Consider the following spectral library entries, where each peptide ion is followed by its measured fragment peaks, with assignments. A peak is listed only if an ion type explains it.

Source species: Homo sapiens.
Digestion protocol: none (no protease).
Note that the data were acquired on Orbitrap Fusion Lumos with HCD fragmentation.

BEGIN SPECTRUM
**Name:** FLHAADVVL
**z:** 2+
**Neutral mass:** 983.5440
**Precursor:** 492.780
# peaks
    110.071 <9%> imm. H
    114.091 <6%> y1-H2O
    120.081 <8%> imm. F
    132.102 <37%> y1
    231.170 <11%> y2
    395.167 <11%> internal-HAAD
    398.219 <15%> b3
    469.256 <15%> b4
    540.291 <7%> b5
    637.309 <8%> b6-H2O
    655.321 <68%> b6
    726.394 <21%> a7
    754.389 <100%> b7
    853.458 <11%> b8
END SPECTRUM
ID confidence: firm, 99%

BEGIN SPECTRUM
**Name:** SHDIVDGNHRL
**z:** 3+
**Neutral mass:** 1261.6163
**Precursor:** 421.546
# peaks
    110.071 <45%> imm. H
    197.104 <26%> a2
    201.123 <79%> internal-DI-CO
    213.135 <24%> y3 2+
    225.098 <100%> b2
    229.118 <31%> internal-DI
    253.093 <17%> internal-HD
    270.156 <11%> y4 2+
    288.202 <19%> y2
    290.153 <31%> y5-NH3 2+
    298.667 <31%> y5 2+
    340.125 <83%> b3
    356.181 <17%> y6 2+
    392.535 <30%> y10 3+
    405.714 <17%> y7 2+
    415.874 <11%> p-NH3 3+
    425.215 <17%> a4
    425.262 <38%> y3
    453.210 <60%> b4
    519.768 <14%> y9 2+
    539.303 <18%> y4
    552.274 <14%> b5
    579.300 <16%> y5-NH3
    596.326 <65%> y5
    667.307 <10%> b6
    694.326 <24%> y6-NH3
    711.353 <89%> y6
    793.395 <12%> y7-NH3
    810.422 <54%> y7
END SPECTRUM
ID confidence: firm, 99%